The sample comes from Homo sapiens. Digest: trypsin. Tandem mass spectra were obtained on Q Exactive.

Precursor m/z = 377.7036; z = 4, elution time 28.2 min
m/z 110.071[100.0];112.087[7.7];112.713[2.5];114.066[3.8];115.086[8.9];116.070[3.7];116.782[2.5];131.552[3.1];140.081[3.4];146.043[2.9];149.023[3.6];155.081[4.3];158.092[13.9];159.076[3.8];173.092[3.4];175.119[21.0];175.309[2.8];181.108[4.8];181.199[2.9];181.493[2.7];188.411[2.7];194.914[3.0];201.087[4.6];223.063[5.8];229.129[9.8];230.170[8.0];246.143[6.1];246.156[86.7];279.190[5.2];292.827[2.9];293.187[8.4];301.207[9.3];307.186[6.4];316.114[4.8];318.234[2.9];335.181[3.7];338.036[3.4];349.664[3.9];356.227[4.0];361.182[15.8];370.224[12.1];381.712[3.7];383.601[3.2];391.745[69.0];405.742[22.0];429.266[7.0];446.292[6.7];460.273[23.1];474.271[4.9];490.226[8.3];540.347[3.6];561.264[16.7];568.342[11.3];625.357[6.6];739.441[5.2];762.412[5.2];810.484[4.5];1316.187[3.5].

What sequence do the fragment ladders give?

The 4+ precursor at m/z 377.7036 corresponds to a neutral mass of 1506.785 Da.

y series, read from the C-terminus, beginning at water plus a proton (19.018):
y1 175.119: +156.101 = R
y2 246.156: +71.037 = A
y3 361.182: +115.026 = D
y4 490.226: +129.044 = E
y5 561.264: +71.038 = A
Step from the last y ion to MH+: 946.53 = an unassigned stretch

b ions, from the N-terminus, starting at a proton (1.007):
b1 301.207: +300.200 = A with the terminal +229.16
b2 429.266: +128.059 = Q
b(n) 739.441: +310.175 = an unassigned stretch
b(n) 810.484: +71.043 = A

From b 810.484, y 561.264 and the neutral mass: 137.05 = H

So far the sequence reads [TMT6plex]-AQ[310.175]AHAEDAR, with masses in place of the unread parts.

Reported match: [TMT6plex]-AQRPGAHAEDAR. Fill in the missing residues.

310.175 = RPG (calculated 310.175)
The peptide's calculated mass is 1506.785 Da.

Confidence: almost certain
Matched peaks: 110.071 H immonium, 112.087 R-NH3 immonium, 155.081 PG internal, 158.092 y1-NH3, 173.092 AE-CO internal, 175.119 y1, 201.087 AE internal, 229.129 y2-NH3, 230.170 tag ion, 246.156 y2, 293.187 b3++, 301.207 b1, 316.114 AED internal, 349.664 y6++, 361.182 y3, 370.224 b5++, 405.742 b6++, 429.266 b2, 474.271 b7++, 490.226 y4, 561.264 y5, 568.342 b3-NH3, 739.441 b5, 810.484 b6